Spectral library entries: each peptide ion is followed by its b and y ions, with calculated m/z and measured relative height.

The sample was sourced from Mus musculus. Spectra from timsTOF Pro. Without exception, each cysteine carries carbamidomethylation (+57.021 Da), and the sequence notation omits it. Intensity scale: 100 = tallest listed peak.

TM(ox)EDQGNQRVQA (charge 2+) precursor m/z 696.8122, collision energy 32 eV
378.133 38 b3
493.160 67 b4
621.218 25 b5
715.385 58 y6
772.406 100 y7
900.465 60 y8
1015.492 47 y9
1076.443 32 b9

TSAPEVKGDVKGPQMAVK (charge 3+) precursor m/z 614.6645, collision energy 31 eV
317.218 42 y3
429.747 55 y8²⁺
448.259 32 y4
479.281 32 y9²⁺
576.317 26 y5
585.288 39 b6
585.312 38 b12²⁺
673.370 27 y6
678.887 26 y13²⁺
730.392 24 y7
743.408 25 y14²⁺
791.935 100 y15²⁺
827.453 24 y16²⁺
858.487 21 y8
870.969 42 y17²⁺
885.431 24 b9

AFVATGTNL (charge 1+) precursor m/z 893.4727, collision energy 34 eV
318.181 43 b3
347.193 39 y3
389.218 52 b4
490.266 88 b5
505.262 67 y5
547.287 44 b6
576.299 100 y6
648.335 84 b7
675.367 43 y7
762.378 91 b8

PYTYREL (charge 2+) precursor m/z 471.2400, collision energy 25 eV
362.171 24 b3
417.246 13 y3
525.234 11 b4
580.309 46 y4
681.336 62 b5
681.357 100 y5
810.378 11 b6
844.420 79 y6

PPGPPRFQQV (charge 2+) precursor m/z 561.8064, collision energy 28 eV
602.341 47 b6
677.373 63 y5
749.409 84 b7
774.426 44 y6
871.478 100 y7
877.468 80 b8
928.500 57 y8
1025.553 88 y9

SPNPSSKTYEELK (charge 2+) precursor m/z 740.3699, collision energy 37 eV
389.239 79 y3
483.220 52 b5
518.282 13 y4
681.345 79 y5
698.347 67 b7
782.393 100 y6
910.488 69 y7
962.458 64 b9
997.520 61 y8
1084.552 15 y9
1091.500 52 b10

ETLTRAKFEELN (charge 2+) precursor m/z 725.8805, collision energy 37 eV
375.187 67 y3
445.229 28 b4
504.230 55 y4
601.330 90 b5
651.298 61 y5
672.367 96 b6
779.393 64 y6
800.462 80 b7
850.430 77 y7
947.531 100 b8
1076.573 91 b9

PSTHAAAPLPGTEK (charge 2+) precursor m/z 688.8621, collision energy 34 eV
423.199 78 b4
494.236 63 b5
531.277 100 y5
565.273 30 b6
636.310 62 b7
733.363 89 b8
741.414 55 y7
812.451 10 y8
846.447 57 b9
883.488 24 y9
954.525 34 y10
1091.584 24 y11
1101.569 50 b12

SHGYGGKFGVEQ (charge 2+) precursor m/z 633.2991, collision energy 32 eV
432.209 91 y4
579.277 55 y5
687.321 83 b7
821.415 86 y8
891.411 46 b9
984.479 88 y9
1041.500 100 y10